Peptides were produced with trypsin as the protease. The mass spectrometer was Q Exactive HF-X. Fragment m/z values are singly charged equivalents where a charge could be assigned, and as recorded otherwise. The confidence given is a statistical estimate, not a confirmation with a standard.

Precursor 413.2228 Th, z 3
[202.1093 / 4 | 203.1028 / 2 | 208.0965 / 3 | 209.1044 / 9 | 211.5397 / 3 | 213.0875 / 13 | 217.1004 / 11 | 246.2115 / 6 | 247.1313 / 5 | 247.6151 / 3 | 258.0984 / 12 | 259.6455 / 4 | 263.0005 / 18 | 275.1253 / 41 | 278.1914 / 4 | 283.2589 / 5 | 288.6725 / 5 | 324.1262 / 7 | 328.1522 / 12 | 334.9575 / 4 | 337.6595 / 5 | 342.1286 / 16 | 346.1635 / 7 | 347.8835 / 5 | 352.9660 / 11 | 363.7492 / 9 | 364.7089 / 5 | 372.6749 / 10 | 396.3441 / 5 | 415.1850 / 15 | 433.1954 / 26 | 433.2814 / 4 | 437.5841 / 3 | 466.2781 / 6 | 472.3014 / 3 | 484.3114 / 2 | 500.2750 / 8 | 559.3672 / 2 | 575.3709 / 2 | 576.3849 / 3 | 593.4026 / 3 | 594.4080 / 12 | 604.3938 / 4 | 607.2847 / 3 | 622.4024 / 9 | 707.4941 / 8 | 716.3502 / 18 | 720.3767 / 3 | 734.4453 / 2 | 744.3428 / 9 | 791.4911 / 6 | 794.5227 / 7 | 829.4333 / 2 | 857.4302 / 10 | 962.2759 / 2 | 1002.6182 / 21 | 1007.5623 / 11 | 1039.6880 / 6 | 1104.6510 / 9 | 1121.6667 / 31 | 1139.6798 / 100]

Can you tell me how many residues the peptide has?
10 amino acid residues.

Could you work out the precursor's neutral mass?
Taking the proton mass 1.00728 off the m/z and then multiplying by 3 gives 1236.647 Da.

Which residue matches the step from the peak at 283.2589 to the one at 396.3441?
Between the peaks lies a gap of 113.0852, matching leucine or isoleucine (L/I), for which the residue mass is 113.0841.

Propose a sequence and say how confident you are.
HHASIS[+79.9663]ELK[+4.0251]K[+4.0251], probability 98%

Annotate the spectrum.
  208.0965 b4-H2O^2+
  217.1004 b4^2+
  247.1313 a2
  275.1253 b2
  283.2589 y2
  328.1522 b3-H2O
  346.1635 b3
  372.6749 b7-H3PO4^2+
  396.3441 y3
  415.1850 b4-H2O
  433.1954 b4
  433.2814 y8-H3PO4^2+
  594.4080 y5-H3PO4
  707.4941 y6-H3PO4
  744.3428 b7-H3PO4
  794.5227 y7-H3PO4
  857.4302 b8-H3PO4
  1002.6182 y9-H3PO4

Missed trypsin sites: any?
There are none.

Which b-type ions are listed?
b2, b3 and b4.